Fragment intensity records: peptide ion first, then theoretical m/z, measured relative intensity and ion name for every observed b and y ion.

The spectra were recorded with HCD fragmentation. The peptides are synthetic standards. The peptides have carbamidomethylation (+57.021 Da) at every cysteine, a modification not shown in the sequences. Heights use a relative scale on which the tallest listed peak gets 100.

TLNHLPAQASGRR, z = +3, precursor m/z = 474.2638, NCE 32
175.119 ... 15.8 y1
215.139 ... 20.4 b2
329.182 ... 3.0 b3
373.207 ... 2.1 y7²⁺
421.733 ... 87.3 y8²⁺
438.240 ... 9.9 b8²⁺
466.241 ... 9.4 b4
475.274 ... 5.0 y4
478.275 ... 61.5 y9²⁺
546.311 ... 5.1 y5
546.805 ... 44.0 y10²⁺
579.325 ... 7.8 b5
603.826 ... 100.0 y11²⁺
842.459 ... 8.5 y8

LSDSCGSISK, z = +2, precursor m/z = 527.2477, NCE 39
147.113 ... 22.1 y1
201.123 ... 47.4 b2
234.145 ... 75.0 y2
316.150 ... 6.0 b3
326.160 ... 3.6 y6²⁺
347.229 ... 34.5 y3
369.676 ... 1.3 y7²⁺
403.182 ... 3.6 b4
434.261 ... 25.2 y4
491.282 ... 53.9 y5
620.234 ... 3.6 b6
651.313 ... 38.7 y6
707.266 ... 7.8 b7
738.345 ... 71.5 y7
853.372 ... 63.1 y8
940.404 ... 100.0 y9

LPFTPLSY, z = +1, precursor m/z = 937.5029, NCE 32
182.081 ... 4.9 y1
211.144 ... 98.3 b2
269.113 ... 29.3 y2
358.213 ... 27.7 b3
382.197 ... 9.2 y3
459.260 ... 66.7 b4
479.250 ... 100.0 y4
556.313 ... 11.2 b5
580.298 ... 23.3 y5
669.397 ... 7.5 b6
727.366 ... 0.3 y6
756.429 ... 3.2 b7
824.419 ... 7.3 y7

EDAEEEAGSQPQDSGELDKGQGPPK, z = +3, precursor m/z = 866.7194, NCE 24
244.166 ... 0.9 y2
245.077 ... 11.0 b2
316.114 ... 12.8 b3
341.218 ... 2.6 y3
398.240 ... 2.8 y4
445.157 ... 17.3 b4
470.267 ... 2.1 y9²⁺
563.299 ... 2.3 y11²⁺
574.199 ... 13.2 b5
583.320 ... 2.4 y6
606.815 ... 5.1 y12²⁺
664.328 ... 4.5 y13²⁺
703.242 ... 12.6 b6
711.415 ... 3.5 y7
728.357 ... 1.9 y14²⁺
774.279 ... 13.3 b7
776.884 ... 94.7 y15²⁺
826.442 ... 1.6 y8
831.300 ... 4.0 b8
840.913 ... 14.7 y16²⁺
884.429 ... 25.4 y17²⁺
912.940 ... 100.0 y18²⁺
918.332 ... 3.7 b9
948.458 ... 77.0 y19²⁺
1012.980 ... 45.7 y20²⁺
1046.391 ... 4.0 b10
1077.501 ... 32.2 y21²⁺
1125.590 ... 1.4 y11
1142.022 ... 10.5 y22²⁺
1177.541 ... 5.3 y23²⁺
1212.622 ... 3.0 y12
1327.649 ... 0.9 y13
1552.760 ... 2.9 y15

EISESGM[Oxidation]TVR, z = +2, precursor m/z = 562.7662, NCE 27
175.119 ... 9.4 y1
243.134 ... 18.2 b2
274.187 ... 3.4 y2
330.166 ... 3.4 b3
333.666 ... 3.2 y6²⁺
375.235 ... 8.8 y3
398.187 ... 2.8 y7²⁺
441.703 ... 14.0 y8²⁺
459.209 ... 1.6 b4
498.245 ... 1.7 y9²⁺
522.270 ... 4.4 y4
579.292 ... 34.8 y5
666.324 ... 66.9 y6
795.367 ... 19.4 y7
882.399 ... 100.0 y8

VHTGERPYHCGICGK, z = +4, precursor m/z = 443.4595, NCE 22
147.113 ... 1.6 y1
204.134 ... 1.7 y2
237.135 ... 24.8 b2
338.182 ... 2.1 b3
347.654 ... 22.6 y6²⁺
359.846 ... 6.7 b9³⁺
364.165 ... 6.1 y3
413.189 ... 6.4 b10³⁺
416.531 ... 1.1 y10³⁺
432.196 ... 8.1 b11³⁺
470.735 ... 4.1 b8²⁺
477.249 ... 3.1 y4
478.552 ... 6.2 y12³⁺
512.234 ... 100.0 y13³⁺
523.235 ... 1.1 b13³⁺
534.270 ... 12.4 y5
539.265 ... 12.5 b9²⁺
542.242 ... 2.0 b14³⁺
546.242 ... 3.8 y9²⁺
557.921 ... 41.6 y14³⁺
647.791 ... 1.4 b11²⁺
694.301 ... 9.5 y6
704.333 ... 3.4 b12²⁺
717.324 ... 2.0 y12²⁺
767.848 ... 1.2 y13²⁺
940.464 ... 0.9 b8

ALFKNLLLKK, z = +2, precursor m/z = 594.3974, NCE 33
147.113 ... 100.0 y1
185.128 ... 25.4 b2
275.208 ... 40.8 y2
332.197 ... 12.6 b3
388.292 ... 16.2 y3
501.376 ... 16.5 y4
502.337 ... 50.0 y8²⁺
558.879 ... 12.1 y9²⁺
687.419 ... 26.0 b6
728.503 ... 51.8 y6
800.503 ... 24.5 b7
856.598 ... 41.8 y7
913.587 ... 14.4 b8
1003.666 ... 45.0 y8

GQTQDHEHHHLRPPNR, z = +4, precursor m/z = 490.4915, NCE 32
175.119 ... 11.8 y1
186.087 ... 31.3 b2
342.862 ... 15.8 y8³⁺
376.730 ... 13.9 y6²⁺
388.548 ... 12.3 y9³⁺
445.259 ... 53.2 y7²⁺
477.248 ... 58.3 y11³⁺
483.267 ... 14.9 y4
513.789 ... 37.5 y8²⁺
515.591 ... 26.8 y12³⁺
558.277 ... 13.0 y13³⁺
582.318 ... 52.7 y9²⁺
591.960 ... 100.0 y14³⁺
646.840 ... 31.9 y10²⁺
715.369 ... 24.6 y11²⁺
772.883 ... 21.3 y12²⁺

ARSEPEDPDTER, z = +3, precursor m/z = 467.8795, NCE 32
158.092 ... 2.7 b3²⁺
175.119 ... 23.7 y1
222.614 ... 2.5 b4²⁺
228.146 ... 6.6 b2
271.140 ... 16.0 b5²⁺
304.162 ... 4.0 y2
309.148 ... 75.2 y5²⁺
315.178 ... 5.9 b3
335.661 ... 5.1 b6²⁺
366.662 ... 4.7 y6²⁺
393.175 ... 4.8 b7²⁺
405.209 ... 46.7 y3
444.220 ... 85.8 b4
520.236 ... 49.2 y4
541.273 ... 12.4 b5
617.289 ... 100.0 y5
670.315 ... 28.8 b6
732.316 ... 14.4 y6
785.342 ... 43.8 b7
861.358 ... 1.6 y7